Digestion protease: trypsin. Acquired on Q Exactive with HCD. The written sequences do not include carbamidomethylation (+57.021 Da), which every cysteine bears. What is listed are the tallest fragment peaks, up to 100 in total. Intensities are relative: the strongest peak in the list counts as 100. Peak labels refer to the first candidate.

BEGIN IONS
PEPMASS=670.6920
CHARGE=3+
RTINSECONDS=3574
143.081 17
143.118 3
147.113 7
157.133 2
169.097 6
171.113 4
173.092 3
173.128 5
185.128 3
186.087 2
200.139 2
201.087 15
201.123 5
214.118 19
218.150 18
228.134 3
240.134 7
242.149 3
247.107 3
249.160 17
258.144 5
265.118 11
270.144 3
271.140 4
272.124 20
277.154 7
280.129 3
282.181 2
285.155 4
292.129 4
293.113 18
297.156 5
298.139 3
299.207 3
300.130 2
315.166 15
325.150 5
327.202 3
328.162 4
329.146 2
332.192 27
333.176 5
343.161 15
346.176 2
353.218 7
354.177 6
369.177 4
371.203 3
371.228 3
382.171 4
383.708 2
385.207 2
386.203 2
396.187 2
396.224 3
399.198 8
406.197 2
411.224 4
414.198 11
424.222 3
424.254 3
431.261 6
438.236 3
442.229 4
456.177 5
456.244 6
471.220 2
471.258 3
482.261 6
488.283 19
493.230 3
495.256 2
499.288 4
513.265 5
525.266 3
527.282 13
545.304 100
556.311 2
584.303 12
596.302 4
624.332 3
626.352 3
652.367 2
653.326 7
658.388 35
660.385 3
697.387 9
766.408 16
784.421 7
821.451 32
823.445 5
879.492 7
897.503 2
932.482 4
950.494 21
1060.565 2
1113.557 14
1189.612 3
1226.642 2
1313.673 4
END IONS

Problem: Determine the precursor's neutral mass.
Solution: Multiplying (m/z − 1.00728) by 3 gives a neutral mass of 2009.054 Da.

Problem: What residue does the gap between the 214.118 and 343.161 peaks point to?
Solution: A gap of 129.043 fits glutamate (E), residue mass 129.043.

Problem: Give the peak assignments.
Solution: 147.113 (y1 +K) | 218.150 (y2 +A) | 332.192 (y3 +N) | 431.261 (y4 +V) | 488.283 (y5 +G) | 545.304 (y6 +G) | 658.388 (y7 +I) | 821.451 (y8 +Y) | 950.494 (y9 +Q(deam)) | 1113.557 (y10 +Y) | 1226.642 (y11 +L) | 1313.673 (y12 +S) | 143.081 (b2 +AA) | 214.118 (b3 +A) | 343.161 (b4 +E) | 414.198 (b5 +A) | 527.282 (b6 +L) | 584.303 (b7 +G) | 697.387 (b8 +L) | 784.421 (b9 +S) | 897.503 (b10 +L) | 1060.565 (b11 +Y) | 1189.612 (b12 +Q(deam)) | 200.139 (y2-18) | 201.123 (y2-17) | 315.166 (y3-17) | 471.258 (y5-17) | 325.150 (b4-18) | 396.187 (b5-18) | 766.408 (b9-18) | 879.492 (b10-18) | 386.203 (a5) | 499.288 (a6) | 556.311 (a7) | 143.118 (int(LG-28)) | 157.133 (int(AL-28)) | 171.113 (int(LG)) | 173.092 (int(AE-28)) | 185.128 (int(AL)) | 186.087 (int(NA)) | 201.087 (int(AE)) | 228.134 (int(IGG)) | 240.134 (int(GLS-18)) | 242.149 (int(ALG)) | 249.160 (int(LY-28)) | 258.144 (int(GLS)) | 265.118 (int(YQ(deam)-28)) | 271.140 (int(GVN)) | 272.124 (int(AAE)) | 277.154 (int(LY)) | 285.155 (int(VNA)) | 293.113 (int(YQ(deam))) | 327.202 (int(IGGV)) | 328.162 (int(GGVN)) | 371.228 (int(LGLS)) | 385.207 (int(AEAL)) | 406.197 (int(LYQ(deam))) | 456.177 (int(YQ(deam)Y)) | 493.230 (int(SLYQ(deam)))

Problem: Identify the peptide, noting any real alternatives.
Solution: AAAEALGLSLYQ(deam)YIGGVNAK
Conf.: 99%
Alternative assignments: -

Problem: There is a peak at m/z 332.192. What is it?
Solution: Identity of m/z 332.192: y3 - the last 3 residues (NAK), charge 1+.